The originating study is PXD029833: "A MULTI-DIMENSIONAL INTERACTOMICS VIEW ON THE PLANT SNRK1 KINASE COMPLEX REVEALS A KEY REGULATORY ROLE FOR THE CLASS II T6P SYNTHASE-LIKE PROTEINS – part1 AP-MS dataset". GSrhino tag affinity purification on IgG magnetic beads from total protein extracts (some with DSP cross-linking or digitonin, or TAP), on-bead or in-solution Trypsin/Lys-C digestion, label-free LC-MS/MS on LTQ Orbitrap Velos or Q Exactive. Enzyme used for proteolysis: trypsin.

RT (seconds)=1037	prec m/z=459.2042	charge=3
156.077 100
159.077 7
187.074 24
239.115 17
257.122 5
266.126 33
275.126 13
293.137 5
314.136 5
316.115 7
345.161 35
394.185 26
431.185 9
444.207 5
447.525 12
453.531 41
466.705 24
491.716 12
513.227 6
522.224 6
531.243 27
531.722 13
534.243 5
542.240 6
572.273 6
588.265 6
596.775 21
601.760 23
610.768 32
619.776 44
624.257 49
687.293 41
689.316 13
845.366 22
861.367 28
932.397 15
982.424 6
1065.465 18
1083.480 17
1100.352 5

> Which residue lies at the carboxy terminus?
Histidine (H)

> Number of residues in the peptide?
Number of residues: 13.

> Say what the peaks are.
y1 156.077, y2 293.137, y3 394.185, y4 531.243, y4^2+ 266.126, y6 689.316, y6^2+ 345.161, y8 861.367, y8^2+ 431.185, y9 932.397, y9^2+ 466.705, y12^2+ 624.257, b4 444.207, b6 572.273, b7 687.293, b9 845.366, b10 982.424, b10^2+ 491.716, b11 1083.480, b11^2+ 542.240, b12^2+ 610.768, y2-H2O 275.126, y4-H2O^2+ 257.122, y10-H2O^2+ 522.224, b11-H2O 1065.465, b12-H2O^2+ 601.760, parent-NH3^3+ 453.531, internal GT 159.077, internal GE 187.074, internal TH 239.115, internal GEE 316.115

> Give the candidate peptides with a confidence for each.
KGEEAGDGTHTHH
Match probability: 0.99

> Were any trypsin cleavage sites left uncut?
1 in total, after K1.

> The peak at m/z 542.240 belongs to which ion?
You are looking at b11^2+ at m/z 542.240, which corresponds to the first 11 residues (KGEEAGDGTHT), charge 2+.